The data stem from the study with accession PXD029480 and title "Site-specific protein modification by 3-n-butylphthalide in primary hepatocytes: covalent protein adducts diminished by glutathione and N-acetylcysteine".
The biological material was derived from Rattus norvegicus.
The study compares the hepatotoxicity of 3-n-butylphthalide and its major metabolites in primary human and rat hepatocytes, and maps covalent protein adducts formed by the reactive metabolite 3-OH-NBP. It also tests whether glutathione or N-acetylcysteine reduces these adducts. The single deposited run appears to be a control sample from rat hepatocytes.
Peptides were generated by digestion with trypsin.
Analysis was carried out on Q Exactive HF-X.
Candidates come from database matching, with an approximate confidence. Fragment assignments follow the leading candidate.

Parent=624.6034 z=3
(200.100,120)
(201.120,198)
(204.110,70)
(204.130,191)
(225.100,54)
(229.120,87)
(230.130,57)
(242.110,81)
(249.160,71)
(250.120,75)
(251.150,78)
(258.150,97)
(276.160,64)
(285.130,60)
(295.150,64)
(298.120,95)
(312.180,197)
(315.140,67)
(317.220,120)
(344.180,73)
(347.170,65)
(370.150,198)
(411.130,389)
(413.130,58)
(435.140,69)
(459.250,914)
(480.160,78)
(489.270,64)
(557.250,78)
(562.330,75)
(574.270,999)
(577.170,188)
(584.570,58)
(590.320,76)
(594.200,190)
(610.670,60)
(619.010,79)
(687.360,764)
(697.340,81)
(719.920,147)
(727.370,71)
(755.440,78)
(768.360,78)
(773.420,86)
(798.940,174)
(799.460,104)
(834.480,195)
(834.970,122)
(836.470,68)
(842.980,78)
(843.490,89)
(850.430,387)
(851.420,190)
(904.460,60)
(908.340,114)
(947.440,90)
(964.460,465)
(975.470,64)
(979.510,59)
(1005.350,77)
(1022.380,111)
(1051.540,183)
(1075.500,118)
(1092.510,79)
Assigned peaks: no ion series assigned
Likeliest peptide: no peptide assigned
Measured neutral mass: 1870.788 Da